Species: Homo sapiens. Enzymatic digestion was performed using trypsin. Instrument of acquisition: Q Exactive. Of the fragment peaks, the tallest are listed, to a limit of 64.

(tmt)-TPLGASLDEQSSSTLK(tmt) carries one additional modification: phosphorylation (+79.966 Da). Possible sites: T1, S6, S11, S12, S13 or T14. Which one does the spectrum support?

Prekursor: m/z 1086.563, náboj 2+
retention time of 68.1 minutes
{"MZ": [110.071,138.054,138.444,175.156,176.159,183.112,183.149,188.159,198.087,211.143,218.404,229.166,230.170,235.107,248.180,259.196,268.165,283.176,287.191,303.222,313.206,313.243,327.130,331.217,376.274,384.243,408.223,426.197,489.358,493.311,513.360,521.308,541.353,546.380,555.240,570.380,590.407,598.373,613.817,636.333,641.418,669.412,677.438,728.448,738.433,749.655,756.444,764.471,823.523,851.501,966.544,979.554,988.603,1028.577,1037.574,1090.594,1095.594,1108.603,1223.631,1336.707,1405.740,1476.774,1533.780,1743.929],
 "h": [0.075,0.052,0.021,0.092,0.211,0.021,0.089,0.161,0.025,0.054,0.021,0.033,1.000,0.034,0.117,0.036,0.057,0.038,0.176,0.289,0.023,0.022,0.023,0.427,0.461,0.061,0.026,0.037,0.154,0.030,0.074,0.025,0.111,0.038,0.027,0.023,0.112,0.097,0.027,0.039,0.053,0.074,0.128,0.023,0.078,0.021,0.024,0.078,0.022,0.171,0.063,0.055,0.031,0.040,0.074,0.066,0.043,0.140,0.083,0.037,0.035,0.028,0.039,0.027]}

The site is S6, that is, (tmt)-TPLGAS(ph)LDEQSSSTLK(tmt). For b1 at 331.217, b3 at 541.353 and b4 at 598.373, S6 gives a match and placement on T1 gives none. The assignment to S6 agrees with y6 at 851.501, y7 at 979.554 and y8 at 1108.603, while the assignment to S11 does not. Putting the modification on S6 matches y5 at 764.471, y6 at 851.501 and y8 at 1108.603; putting it on S12 does not.

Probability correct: 0.99
Ions assigned:
230.170 cleaved tag
376.274 y1
331.217 b1
303.222 a1
851.501 y6
489.358 y2
1108.603 y8
677.438 y4
590.407 y3
541.353 b3
598.373 b4
183.149 int PL-28
1223.631 y9
764.471 y5
738.433 b6-98
513.360 a3
669.412 b5
1037.574 precursor-98^2+
1090.594 y8-18
966.544 b8-98
268.165 int PLG
979.554 y7
211.143 int PL
641.418 a5
1095.594 b9-98
1533.780 y13-98
1336.707 y10
1405.740 y11-98
1476.774 y12-98
1743.929 y15-98
570.380 a4